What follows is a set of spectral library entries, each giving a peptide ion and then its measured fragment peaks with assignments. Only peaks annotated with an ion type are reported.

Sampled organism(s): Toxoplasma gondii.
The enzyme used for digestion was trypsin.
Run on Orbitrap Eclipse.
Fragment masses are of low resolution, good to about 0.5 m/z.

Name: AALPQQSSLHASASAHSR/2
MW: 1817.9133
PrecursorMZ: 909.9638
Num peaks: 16
175.10 241 y1
605.84 203 y12^2+
669.90 173 y13^2+
715.42 143 y7
765.34 117 b8-18
782.56 999 y15^2+
786.46 191 y8
839.06 170 y16^2+
874.43 127 y17^2+
878.61 146 b9-18
923.57 223 y9
924.68 99 y9 13C
1123.68 96 y11
1210.72 92 y12
1338.85 109 y13
1563.98 91 y15
Confidence in the match: almost certain

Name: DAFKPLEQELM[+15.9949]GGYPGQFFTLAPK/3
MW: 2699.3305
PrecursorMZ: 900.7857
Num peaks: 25
120.07 162 imm. F
129.14 251 y1-18
136.09 225 imm. Y
244.21 262 y2
315.24 116 y3
529.66 273 y5 or b9^2+
553.53 560 y10^2+
676.50 100 y6
773.44 85 a7
801.54 158 b7
823.58 185 y7
862.59 180 y23^3+
929.59 86 b8
951.68 82 y8
1008.68 97 y9
1058.64 273 b9
1059.68 198 b9 13C
1088.72 95 y10-17
1105.75 999 y10
1106.74 744 y10 13C
1171.80 132 b10
1172.78 95 b10 13C
1382.91 165 y13
1383.90 149 y13 13C
1595.93 101 b14
Confidence in the match: almost certain